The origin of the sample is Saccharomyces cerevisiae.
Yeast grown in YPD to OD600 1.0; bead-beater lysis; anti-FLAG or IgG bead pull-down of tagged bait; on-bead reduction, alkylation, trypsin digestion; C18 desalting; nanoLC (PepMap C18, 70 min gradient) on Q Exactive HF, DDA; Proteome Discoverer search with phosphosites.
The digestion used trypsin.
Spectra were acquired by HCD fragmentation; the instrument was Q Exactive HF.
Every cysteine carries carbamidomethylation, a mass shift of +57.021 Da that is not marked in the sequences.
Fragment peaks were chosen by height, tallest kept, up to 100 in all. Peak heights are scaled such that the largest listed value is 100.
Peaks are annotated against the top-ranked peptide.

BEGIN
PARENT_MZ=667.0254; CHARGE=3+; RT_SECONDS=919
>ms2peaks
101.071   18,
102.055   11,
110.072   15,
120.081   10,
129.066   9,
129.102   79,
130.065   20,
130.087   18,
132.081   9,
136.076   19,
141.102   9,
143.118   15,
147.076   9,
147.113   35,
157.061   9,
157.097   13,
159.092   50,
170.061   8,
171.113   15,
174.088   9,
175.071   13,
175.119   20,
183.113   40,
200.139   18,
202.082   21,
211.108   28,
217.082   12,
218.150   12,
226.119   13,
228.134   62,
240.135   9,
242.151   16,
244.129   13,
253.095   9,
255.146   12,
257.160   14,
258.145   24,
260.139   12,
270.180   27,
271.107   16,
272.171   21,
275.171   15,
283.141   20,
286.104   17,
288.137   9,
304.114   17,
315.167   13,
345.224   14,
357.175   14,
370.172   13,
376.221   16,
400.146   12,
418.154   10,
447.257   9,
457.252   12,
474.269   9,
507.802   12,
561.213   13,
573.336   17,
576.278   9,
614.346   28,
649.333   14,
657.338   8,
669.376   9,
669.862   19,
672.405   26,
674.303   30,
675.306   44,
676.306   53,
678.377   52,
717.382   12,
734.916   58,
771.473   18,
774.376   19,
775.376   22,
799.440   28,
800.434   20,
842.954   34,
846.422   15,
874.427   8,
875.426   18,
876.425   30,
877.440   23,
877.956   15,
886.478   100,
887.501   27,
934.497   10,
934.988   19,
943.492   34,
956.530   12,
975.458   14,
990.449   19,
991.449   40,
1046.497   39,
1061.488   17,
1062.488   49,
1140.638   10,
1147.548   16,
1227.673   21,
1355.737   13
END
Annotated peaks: 147.113 is y1 +K, 275.171 is y2 +Q, 376.221 is y3 +T, 447.257 is y4 +A, 800.434 is y8, 956.530 is y9 +R, 1227.673 is y12 +SAI, 614.346 is y12²⁺, 1355.737 is y13 +Q, 678.377 is y13²⁺, 734.916 is y14²⁺ +I, 799.440 is y15²⁺ +E, 842.954 is y16²⁺ +S, 886.478 is y17²⁺ +S, 943.492 is y18²⁺ +N, 228.134 is b2 +IN, 315.167 is b3 +S, 129.102 is y1-H2O, 130.087 is y1-NH3, 257.160 is y2-H2O, 258.145 is y2-NH3, 669.376 is y13-H2O²⁺, 669.862 is y13-NH3²⁺, 877.956 is y17-NH3²⁺, 934.988 is y18-NH3²⁺, 211.108 is b2-NH3, 200.139 is a2, 226.119 is internal-PAG, 286.104 is internal-SSE-H2O, 304.114 is internal-SSE, 418.154 is internal-NSSE, 101.071 is immonium Q, 102.055 is immonium E
Match: INSSEIQSAIRPAGQATQK (very high, 99%)
Mods: none | Calculated mass: 1998.0494 Da | Share of listed intensity explained: 42% | Bond coverage: 13 of 18 | Measured neutral mass: 1998.054 Da | Termini: one end was not made by the enzyme | Residues whose order the peaks leave open: S8-I10, P12-Q15